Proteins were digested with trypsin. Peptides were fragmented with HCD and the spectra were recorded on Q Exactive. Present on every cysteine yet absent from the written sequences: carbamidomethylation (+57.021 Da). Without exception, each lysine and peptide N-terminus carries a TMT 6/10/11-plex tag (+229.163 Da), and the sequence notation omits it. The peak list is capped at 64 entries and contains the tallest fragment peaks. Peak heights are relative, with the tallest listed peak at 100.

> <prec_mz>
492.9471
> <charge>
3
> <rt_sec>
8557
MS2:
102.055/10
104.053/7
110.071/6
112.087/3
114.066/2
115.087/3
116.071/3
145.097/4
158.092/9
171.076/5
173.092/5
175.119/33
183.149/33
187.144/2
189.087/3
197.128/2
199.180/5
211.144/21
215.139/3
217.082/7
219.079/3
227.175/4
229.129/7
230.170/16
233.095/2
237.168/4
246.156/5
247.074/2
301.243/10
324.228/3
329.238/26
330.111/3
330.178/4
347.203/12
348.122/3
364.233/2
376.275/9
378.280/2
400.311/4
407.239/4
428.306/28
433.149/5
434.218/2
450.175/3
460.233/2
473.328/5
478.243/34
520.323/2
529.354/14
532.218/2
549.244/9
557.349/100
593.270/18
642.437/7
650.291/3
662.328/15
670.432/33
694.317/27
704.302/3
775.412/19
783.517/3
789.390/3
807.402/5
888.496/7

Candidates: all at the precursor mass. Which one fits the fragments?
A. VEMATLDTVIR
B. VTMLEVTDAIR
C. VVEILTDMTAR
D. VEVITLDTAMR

Option C: VVEILTDMTAR. Matches among the b and y ions: 2 for A, 2 for B, 12 for C and 7 for D.

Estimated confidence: confident
What each peak is:
mz,ion
102.055,imm E
104.053,imm M
112.087,imm R-NH3
145.097,internal-TA-CO
158.092,y1-NH3
173.092,internal-TA
175.119,y1
187.144,internal-LT-CO
189.087,internal-TD-CO
197.128,internal-LT-H2O
199.180,internal-IL-CO
215.139,internal-LT
217.082,internal-TD
219.079,internal-DM-CO
227.175,internal-IL
229.129,y2-NH3
230.170,intact tag
233.095,internal-MT
246.156,y2
247.074,internal-DM
301.243,a1
329.238,b1
330.111,internal-TDM-H2O
330.178,y3-NH3
347.203,y3
348.122,internal-TDM
400.311,a2
428.306,b2
460.233,y4-H2O
478.243,y4
529.354,a3
557.349,b3
593.270,y5
642.437,a4
670.432,b4
694.317,y6
783.517,b5
789.390,y7-H2O
807.402,y7